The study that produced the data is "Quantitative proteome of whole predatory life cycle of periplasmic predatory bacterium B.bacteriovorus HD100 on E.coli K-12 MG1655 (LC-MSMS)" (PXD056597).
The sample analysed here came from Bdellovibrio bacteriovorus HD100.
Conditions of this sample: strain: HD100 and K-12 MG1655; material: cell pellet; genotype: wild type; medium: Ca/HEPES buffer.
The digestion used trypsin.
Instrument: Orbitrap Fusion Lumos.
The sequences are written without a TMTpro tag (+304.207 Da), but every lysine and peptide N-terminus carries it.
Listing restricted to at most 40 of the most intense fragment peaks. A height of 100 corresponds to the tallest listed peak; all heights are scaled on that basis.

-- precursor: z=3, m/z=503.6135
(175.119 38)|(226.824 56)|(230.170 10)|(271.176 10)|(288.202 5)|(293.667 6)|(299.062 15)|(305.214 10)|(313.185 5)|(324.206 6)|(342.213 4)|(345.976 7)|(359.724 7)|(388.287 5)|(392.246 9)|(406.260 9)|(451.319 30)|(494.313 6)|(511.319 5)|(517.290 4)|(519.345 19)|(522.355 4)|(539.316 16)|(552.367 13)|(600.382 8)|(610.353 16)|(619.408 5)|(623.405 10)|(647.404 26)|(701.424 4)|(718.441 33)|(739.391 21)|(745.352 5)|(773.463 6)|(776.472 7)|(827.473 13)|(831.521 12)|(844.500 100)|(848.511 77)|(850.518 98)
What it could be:
#1 SFAEM[+15.9949]ATK	firm, 99%
Mods: oxidation on M5 | Calculated monoisotopic mass: 1507.8202 Da | Error: -1.0 ppm | Bonds covered: 7 of 7 | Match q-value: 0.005 | From protein: Aminopeptidase (B9G79_06505, A0A1Z3N6X9) | Position in protein: 211-218 | Organism: Bdellovibrio bacteriovorus | Residues whose order the peaks leave open: none
Fragment matches:
305.214  intact tag
392.246  b1+
451.319  y1+
511.319  a2+
539.316  b2+
552.367  y2+
610.353  b3+
623.405  y3+
739.391  b4+